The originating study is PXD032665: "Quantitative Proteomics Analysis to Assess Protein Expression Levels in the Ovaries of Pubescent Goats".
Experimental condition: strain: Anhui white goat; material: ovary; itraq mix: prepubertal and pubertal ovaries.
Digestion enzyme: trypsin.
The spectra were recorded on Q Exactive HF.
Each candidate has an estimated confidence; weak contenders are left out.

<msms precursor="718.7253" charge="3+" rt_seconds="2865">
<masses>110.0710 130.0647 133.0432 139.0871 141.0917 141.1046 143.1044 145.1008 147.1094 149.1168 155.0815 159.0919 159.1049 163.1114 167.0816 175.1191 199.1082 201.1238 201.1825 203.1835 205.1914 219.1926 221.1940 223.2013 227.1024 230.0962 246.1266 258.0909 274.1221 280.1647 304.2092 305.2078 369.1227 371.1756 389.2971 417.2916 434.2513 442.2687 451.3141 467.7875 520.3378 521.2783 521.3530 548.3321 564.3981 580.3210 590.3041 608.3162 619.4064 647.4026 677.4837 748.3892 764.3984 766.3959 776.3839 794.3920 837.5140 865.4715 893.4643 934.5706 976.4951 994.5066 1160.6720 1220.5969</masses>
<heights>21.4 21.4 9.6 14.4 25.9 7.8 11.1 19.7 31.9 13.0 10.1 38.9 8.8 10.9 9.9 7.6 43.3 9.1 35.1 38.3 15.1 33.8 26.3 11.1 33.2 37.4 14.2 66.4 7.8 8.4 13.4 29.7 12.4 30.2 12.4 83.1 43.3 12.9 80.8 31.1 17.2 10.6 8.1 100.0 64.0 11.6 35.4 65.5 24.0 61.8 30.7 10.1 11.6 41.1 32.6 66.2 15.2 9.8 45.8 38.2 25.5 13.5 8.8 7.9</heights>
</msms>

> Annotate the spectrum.
imm. C(cam) (133.0432) | imm. W (159.0919) | internal-PC[+57.0215]L (371.1756) | b1 (434.2513) | y1 (451.3141) | y5 2+ (467.7875) | b2 (521.2783) | y2 (564.3981) | a3 (580.3210) | b3-H2O (590.3041) | b3 (608.3162) | y3 (677.4837) | a4 (766.3959) | b4-H2O (776.3839) | b4 (794.3920) | y4 (837.5140) | a5 (865.4715) | b5 (893.4643) | y5 (934.5706) | b6-H2O (976.4951) | b6 (994.5066) | y7 (1160.6720) | b8 (1220.5969)

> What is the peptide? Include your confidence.
[+304.2054]-ESSWVTPEPC[+57.0215]LLK[+304.2054] 0.99

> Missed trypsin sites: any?
The peptide contains none.

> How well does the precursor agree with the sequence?
Against the calculated m/z of 718.7290, the error is -5.2 ppm.

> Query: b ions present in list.
b1, b2, b3, b4, b5, b6 and b8.

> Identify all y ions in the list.
y1, y2, y3, y4, y5 and y7.